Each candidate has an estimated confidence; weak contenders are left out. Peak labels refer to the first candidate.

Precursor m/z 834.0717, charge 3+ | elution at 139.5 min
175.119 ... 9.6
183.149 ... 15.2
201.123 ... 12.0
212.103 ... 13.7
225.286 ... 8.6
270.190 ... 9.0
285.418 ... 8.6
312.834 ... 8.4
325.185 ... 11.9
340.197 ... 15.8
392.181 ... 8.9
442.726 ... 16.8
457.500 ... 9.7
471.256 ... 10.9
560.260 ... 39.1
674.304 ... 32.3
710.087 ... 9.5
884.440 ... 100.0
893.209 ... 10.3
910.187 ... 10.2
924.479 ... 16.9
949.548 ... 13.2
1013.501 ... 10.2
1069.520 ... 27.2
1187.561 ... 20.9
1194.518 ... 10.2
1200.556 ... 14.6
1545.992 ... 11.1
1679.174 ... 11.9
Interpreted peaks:
  175.119 y1 +R
  560.260 y4 +PQC[Carbamidomethyl]
  674.304 y5 +N
  884.440 y7 +PI
  442.726 y7²⁺
  1069.520 y9 +GQ
  1200.556 y10 +M
  1187.561 b11
  212.103 PN internal
  325.185 PIN internal
  392.181 DYL internal
Candidates:
- GPNVLAEDYLDIMGQPINPQC[Carbamidomethyl]R (90%)
Formula: C107H170N30O35S2
Precursor mass error: +1.9 ppm
Explained intensity: 59%
Bond coverage: 7 of 21
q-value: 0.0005
Protein's organism: Dicentrarchus labrax
Residues the ladder does not order: G1-D11, G14-Q15, P16-I17, P19-C21

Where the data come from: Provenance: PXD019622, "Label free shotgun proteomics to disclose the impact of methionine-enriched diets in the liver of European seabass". Taxonomy: Dicentrarchus labrax. The sample was digested using trypsin. Tandem mass spectra were obtained on Q Exactive.